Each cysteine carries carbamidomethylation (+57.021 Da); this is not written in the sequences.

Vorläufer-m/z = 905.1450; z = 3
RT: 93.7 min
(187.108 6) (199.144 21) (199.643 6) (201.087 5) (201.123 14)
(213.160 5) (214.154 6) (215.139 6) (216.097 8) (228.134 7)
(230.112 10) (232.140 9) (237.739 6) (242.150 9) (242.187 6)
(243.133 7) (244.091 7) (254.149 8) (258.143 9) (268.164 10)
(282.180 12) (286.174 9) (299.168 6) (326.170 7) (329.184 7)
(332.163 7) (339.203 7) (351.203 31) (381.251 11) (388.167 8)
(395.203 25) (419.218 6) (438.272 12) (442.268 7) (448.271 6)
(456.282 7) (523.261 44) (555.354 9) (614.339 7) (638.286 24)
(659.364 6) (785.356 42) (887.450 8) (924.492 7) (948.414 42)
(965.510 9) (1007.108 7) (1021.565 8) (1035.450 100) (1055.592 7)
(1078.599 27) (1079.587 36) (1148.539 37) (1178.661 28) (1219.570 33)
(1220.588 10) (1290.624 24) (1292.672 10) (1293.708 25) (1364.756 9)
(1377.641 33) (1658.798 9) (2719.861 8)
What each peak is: no ion series assigned
Proposed peptides: unassigned
Measured neutral mass: 2712.413 Da

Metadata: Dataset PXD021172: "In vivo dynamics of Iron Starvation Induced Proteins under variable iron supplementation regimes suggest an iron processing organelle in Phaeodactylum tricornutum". The analysed material came from Phaeodactylum tricornutum. Sample conditions: material: cells. The protein sample was treated with trypsin for digestion. Instrument of acquisition: Q Exactive Plus.